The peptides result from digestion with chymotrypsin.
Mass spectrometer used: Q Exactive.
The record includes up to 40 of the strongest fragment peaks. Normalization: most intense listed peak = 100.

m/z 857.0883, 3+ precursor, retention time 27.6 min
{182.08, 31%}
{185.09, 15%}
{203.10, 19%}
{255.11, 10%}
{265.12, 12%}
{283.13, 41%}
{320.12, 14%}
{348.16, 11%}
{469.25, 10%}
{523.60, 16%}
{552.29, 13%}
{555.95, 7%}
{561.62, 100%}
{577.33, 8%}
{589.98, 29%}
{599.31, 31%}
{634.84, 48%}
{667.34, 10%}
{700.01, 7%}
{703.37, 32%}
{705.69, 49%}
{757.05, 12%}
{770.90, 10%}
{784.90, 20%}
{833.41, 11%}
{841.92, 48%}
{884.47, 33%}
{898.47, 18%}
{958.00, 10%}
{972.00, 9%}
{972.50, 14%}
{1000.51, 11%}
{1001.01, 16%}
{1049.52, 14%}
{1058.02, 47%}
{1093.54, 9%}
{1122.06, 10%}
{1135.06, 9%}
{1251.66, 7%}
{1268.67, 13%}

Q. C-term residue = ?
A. Tyrosine (Y).

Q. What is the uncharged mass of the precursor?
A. Result 2568.243 Da; calc: (m/z − 1.00728) × 3.

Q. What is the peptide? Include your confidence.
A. DRVAVTGGIRQDHYNIFGDATTY (confident)

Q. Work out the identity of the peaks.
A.
  182.08 y1
  283.13 y2
  577.33 b11(2+)
  1268.67 b12
  634.84 b12(2+)
  703.37 b13(2+)
  784.90 b14(2+)
  841.92 b15(2+)
  898.47 b16(2+)
  972.00 b17(2+)
  1000.51 b18(2+)
  1058.02 b19(2+)
  1093.54 b20(2+)
  265.12 y2-H2O
  255.11 b2-NH3
  1251.66 b12-NH3
  833.41 b15-NH3(2+)
  1049.52 b19-NH3(2+)
  1135.06 b21-H2O(2+)
  185.09 int(TT-H2O)
  203.10 int(TT)
  320.12 int(FGD)
  972.50 b17(2+) 13C
  1001.01 b18(2+) 13C

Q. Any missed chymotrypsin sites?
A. Uncut after Y14 and F17; total 2.

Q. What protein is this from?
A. Putative Vitamin B12 transporter BtuB (NITMOv2_1830, A0A0K2GBC1), residues 411 to 433.

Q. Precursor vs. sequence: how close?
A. Since the calculated m/z is 857.0858, the error works out to +2.9 ppm.